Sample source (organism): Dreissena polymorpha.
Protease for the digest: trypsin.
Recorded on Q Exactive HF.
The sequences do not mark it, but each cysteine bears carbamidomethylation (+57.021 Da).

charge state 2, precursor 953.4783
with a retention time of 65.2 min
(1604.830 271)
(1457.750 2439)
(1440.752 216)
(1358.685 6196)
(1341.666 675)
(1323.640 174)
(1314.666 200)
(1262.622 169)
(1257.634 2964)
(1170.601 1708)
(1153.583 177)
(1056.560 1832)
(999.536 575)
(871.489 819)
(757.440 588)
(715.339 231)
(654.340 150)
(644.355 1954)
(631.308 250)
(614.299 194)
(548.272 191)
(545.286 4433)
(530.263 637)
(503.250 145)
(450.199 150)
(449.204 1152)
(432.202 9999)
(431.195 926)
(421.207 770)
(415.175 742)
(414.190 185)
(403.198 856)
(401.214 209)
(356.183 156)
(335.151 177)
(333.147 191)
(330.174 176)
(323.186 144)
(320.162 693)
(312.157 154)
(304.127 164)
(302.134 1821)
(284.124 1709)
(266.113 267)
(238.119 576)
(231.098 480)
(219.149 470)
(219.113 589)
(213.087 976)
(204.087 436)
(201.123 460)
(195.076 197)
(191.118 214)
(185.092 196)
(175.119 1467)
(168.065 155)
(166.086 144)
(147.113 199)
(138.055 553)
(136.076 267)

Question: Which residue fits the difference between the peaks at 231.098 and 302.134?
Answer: Peak-to-peak difference 71.036; matches alanine (A), residue mass 71.037.

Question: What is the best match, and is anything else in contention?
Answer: ETAFVTSNGQNIVLPCR
Match confidence: very high, 99%

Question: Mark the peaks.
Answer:
y1	175.119
int AF-CO	191.118
int VT	201.123
b2-H2O	213.087
int AF	219.113
b2	231.098
b3-H2O	284.124
b3	302.134
int TAF	320.162
y2	335.151
y3-H2O	414.190
y3-NH3	415.175
a4	421.207
b4-H2O	431.195
y3	432.202
b4	449.204
b5-H2O	530.263
y4	545.286
b5	548.272
b6-H2O	631.308
y5	644.355
y6	757.440
y7	871.489
y8	999.536
y9	1056.560
y10-NH3	1153.583
y10	1170.601
y11	1257.634
y12-NH3	1341.666
y12	1358.685
y13	1457.750
y14	1604.830